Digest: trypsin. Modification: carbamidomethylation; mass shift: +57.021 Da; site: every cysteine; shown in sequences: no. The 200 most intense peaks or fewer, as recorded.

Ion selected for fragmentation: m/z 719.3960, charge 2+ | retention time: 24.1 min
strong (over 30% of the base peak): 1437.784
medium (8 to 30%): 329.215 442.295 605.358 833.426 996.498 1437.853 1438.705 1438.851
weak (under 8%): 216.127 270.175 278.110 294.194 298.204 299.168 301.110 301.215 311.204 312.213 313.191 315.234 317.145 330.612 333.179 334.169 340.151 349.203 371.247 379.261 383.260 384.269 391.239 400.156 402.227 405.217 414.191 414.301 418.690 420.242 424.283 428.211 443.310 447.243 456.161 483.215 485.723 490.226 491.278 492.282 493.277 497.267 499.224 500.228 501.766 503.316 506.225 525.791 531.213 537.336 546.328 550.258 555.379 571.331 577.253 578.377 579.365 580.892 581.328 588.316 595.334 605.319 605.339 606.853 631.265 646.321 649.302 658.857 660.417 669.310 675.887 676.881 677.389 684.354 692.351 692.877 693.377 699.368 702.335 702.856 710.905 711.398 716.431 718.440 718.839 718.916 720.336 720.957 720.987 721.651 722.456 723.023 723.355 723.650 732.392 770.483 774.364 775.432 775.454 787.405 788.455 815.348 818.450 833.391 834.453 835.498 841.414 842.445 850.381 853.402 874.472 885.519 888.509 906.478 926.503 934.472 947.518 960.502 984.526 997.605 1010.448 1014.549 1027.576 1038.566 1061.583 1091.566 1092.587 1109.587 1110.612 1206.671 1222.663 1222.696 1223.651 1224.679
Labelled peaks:
ion	m/z
y3	349.20
y4	420.24
y5	491.28
y6	605.32
y8	833.43
y9	996.50
y10	1109.59
y11	1222.66
y12^2+	675.89
b3	329.22
b4	442.30
b5	605.36
b8	947.52
y4-H2O	402.23
y7-H2O	702.34
y10-H2O	1091.57
b3-H2O	311.20
b4-H2O	424.28
a4	414.30
prec	1437.78
DNA internal	301.11
LIYL internal	503.32
y5 isotope	492.28
Likeliest peptide: SKLIYLDNAATTK, 0.99
Precursor mass error: -7.0 ppm
Cleavages seen: 9 of 12
Neutral mass: 1436.777 Da
Residues the ladder does not order: L6-D7, T11-K13